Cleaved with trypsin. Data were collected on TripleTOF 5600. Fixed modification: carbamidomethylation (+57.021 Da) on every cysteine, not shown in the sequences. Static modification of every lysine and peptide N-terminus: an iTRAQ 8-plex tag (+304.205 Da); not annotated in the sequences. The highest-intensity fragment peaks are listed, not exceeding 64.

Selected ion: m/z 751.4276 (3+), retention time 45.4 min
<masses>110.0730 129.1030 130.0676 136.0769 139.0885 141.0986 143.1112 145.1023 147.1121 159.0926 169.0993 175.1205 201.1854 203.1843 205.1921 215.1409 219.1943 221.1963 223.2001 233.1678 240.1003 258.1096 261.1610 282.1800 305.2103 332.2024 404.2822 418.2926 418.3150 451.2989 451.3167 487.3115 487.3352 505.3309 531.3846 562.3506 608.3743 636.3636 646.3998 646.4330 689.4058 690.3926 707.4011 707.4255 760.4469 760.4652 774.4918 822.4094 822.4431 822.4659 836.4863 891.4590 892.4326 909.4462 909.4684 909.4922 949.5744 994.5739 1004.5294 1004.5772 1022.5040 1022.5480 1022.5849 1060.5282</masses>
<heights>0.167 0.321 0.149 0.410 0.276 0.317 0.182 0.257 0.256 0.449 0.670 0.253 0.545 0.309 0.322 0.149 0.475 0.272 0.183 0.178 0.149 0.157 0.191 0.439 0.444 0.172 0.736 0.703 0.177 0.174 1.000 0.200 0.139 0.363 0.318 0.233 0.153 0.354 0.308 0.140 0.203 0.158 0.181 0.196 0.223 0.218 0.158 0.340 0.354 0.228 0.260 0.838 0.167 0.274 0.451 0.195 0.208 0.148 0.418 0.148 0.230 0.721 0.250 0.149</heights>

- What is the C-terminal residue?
  Lysine, written K.

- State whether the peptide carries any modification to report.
  Modifications to report: none.

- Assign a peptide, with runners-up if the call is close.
  VTMADSLPALLEQQK (prob. 0.99)

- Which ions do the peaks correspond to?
  internal-LPA 282.1800, b1 404.2822, y1 451.3167, b2-H2O 487.3115, b2 505.3309, y2-NH3 562.3506, a3 608.3743, b3 636.3636, b4-H2O 689.4058, b4 707.4011, y3 707.4255, b5 822.4431, y4 836.4863, b6-H2O 891.4590, b6 909.4684, y5 949.5744, b7-H2O 1004.5294, b7 1022.5480

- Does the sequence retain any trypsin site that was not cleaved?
  No, none.

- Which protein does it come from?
  Spectrin repeat containing nuclear envelope protein 2 (SYNE2, A0ABI7ZTI8), residues 5617 to 5631.